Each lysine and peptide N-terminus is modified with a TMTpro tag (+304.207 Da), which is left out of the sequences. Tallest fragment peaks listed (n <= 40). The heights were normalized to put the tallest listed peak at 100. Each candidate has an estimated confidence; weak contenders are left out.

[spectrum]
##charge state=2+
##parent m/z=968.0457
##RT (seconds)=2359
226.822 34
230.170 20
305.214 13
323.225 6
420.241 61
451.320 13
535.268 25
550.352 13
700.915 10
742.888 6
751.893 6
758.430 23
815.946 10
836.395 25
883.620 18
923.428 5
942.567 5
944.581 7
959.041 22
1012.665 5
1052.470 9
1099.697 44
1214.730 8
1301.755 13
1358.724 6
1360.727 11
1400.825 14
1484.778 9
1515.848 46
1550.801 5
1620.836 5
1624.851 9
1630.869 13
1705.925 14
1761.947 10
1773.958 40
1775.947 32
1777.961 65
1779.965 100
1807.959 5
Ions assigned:
mz,ion
305.21,whole tag
420.24,b1
451.32,y1
535.27,b2
550.35,y4 2+
700.92,y7 2+
742.89,b8 2+
758.43,y8 2+
836.40,b5
883.62,y2
923.43,b6
959.04,prec-H2O 2+
1012.67,y3
1052.47,b7
1099.70,y4
1214.73,y5
1301.76,y6
1400.83,y7
1484.78,b8
1515.85,y8
Potential peptides:
- N[Deamidated]DVSDSEKK [99%]
Mods: deamidation on N1 | Formula: C64[13C]21H142N14[15N]6O29 | Calculated mass: 1934.0778 Da | Error: -0.5 ppm | Intensity explained: 49% | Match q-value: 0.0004

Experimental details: Proteolysis: trypsin. Spectra were acquired on Orbitrap Fusion Lumos.